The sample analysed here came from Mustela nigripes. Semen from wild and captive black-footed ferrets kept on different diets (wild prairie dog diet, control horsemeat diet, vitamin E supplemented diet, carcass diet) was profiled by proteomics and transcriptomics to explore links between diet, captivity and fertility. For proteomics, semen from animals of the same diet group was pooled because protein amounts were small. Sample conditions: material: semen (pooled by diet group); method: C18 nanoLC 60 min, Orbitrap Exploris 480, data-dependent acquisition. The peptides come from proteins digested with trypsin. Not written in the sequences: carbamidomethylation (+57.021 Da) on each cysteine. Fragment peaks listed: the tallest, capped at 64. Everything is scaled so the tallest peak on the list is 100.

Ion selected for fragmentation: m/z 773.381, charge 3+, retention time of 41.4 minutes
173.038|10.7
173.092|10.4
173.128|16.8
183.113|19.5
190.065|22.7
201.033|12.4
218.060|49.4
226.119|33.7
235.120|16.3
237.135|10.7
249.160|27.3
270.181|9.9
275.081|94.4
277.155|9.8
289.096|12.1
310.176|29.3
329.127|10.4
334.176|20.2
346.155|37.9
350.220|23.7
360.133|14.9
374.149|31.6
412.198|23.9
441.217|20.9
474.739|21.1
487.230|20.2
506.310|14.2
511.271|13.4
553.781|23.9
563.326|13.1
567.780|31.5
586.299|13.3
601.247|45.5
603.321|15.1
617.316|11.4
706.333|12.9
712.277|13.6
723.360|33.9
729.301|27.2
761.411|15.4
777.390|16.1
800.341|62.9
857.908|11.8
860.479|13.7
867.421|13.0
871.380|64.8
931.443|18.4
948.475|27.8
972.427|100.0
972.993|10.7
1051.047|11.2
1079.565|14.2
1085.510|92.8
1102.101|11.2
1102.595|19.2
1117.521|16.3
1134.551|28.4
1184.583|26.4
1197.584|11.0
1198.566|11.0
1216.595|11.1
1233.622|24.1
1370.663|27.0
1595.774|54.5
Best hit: CGGVLVHPQWVLTAAQCMYK (near certain, 99%)
Modifications: only the fixed ones
Elemental formula: C103H160N28O27S3
Cleavages seen: 16 of 19
Stretches of unproven order: C1-G2, P8-Q9, Y19-K20
Identified fragments:
* 173.092 = internal TA
* 190.065 = a2
* 218.060 = b2
* 226.119 = internal PQ
* 235.120 = internal HP
* 237.135 = internal VH
* 270.181 = internal GVL
* 275.081 = b3
* 289.096 = internal QC
* 310.176 = y2
* 346.155 = a4
* 350.220 = internal LVH
* 360.133 = internal AQC
* 374.149 = b4
* 412.198 = internal PQW
* 441.217 = y3
* 474.739 = b9^2
* 487.230 = b5
* 567.780 = b10^2
* 586.299 = b6
* 601.247 = y4
* 617.316 = b11^2
* 712.277 = y5-NH3
* 723.360 = b7
* 729.301 = y5
* 800.341 = y6
* 857.908 = y14-H2O^2
* 871.380 = y7
* 931.443 = b9-NH3
* 948.475 = b9
* 972.427 = y8
* 972.993 = y16^2
* 1051.047 = y18^2
* 1085.510 = y9
* 1117.521 = b10-NH3
* 1134.551 = b10
* 1184.583 = y10
* 1216.595 = b11-NH3
* 1233.622 = b11
* 1370.663 = y11
* 1595.774 = y13